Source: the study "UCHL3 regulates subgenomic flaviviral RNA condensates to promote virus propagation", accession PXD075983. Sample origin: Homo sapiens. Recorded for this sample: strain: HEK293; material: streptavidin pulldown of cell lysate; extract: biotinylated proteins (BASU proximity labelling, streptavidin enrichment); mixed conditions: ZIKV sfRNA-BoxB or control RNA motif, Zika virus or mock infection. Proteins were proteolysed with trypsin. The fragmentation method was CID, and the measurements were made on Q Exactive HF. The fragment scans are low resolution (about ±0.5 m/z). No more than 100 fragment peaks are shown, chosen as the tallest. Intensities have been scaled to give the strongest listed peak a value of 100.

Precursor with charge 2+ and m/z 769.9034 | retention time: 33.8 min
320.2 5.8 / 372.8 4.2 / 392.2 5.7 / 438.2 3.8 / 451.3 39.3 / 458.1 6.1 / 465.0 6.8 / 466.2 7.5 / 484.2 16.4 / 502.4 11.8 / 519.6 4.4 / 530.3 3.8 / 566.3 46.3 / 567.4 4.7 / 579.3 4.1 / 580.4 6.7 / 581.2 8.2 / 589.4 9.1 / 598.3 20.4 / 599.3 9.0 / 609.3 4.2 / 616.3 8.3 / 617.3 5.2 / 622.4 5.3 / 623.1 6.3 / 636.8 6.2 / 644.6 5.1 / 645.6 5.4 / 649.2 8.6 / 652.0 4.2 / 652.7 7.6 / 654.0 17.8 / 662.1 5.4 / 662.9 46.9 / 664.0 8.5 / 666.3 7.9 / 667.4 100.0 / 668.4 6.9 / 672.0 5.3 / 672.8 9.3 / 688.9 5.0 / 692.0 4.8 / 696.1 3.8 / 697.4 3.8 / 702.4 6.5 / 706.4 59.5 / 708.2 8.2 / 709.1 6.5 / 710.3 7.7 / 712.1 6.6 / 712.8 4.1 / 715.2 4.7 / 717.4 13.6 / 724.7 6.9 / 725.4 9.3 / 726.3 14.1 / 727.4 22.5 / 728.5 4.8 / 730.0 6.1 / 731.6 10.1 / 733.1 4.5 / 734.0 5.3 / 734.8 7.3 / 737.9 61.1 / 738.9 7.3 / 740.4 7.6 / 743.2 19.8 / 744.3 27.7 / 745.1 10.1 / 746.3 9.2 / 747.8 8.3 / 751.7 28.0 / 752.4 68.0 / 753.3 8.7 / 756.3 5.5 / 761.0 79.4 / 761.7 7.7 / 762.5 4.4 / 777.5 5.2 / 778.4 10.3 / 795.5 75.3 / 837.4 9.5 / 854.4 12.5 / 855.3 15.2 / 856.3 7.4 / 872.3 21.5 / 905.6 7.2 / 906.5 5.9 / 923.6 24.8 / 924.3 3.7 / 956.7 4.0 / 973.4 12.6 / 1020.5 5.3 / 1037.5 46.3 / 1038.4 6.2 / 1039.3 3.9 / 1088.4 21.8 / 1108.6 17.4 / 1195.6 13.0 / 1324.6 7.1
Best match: TIESANQQTDK(+304.21)
Est. probability: 0.99
Not ruled out: none
PTMs: a TMTpro tag on K11
Mass error: +0.9 ppm
Explained intensity: 53%
Cleavages seen: 9 of 10
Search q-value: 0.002
Measured neutral mass: 1537.792 Da
Order taken from the database: T1-I2
Ion assignments: 451.3 is y1, 484.2 is b5-H2O, 566.3 is y2, 567.4 is y2 iso1, 589.4 is y8-H2O^2+, 598.3 is y8^2+ or b6-H2O, 616.3 is b6, 662.9 is y9^2+, 667.4 is y3, 668.4 is y3 iso1, 726.3 is b7-H2O, 727.4 is b7-NH3, 728.5 is b7-NH3 iso1, 744.3 is b7, 761.0 is precursor-H2O^2+, 777.5 is y4-H2O, 778.4 is y4-NH3, 795.5 is y4, 854.4 is b8-H2O, 855.3 is b8-NH3, 856.3 is b8-NH3 iso1, 872.3 is b8, 923.6 is y5, 973.4 is b9, 1020.5 is y6-NH3, 1037.5 is y6, 1038.4 is y6 iso1, 1088.4 is b10, 1108.6 is y7, 1195.6 is y8, 1324.6 is y9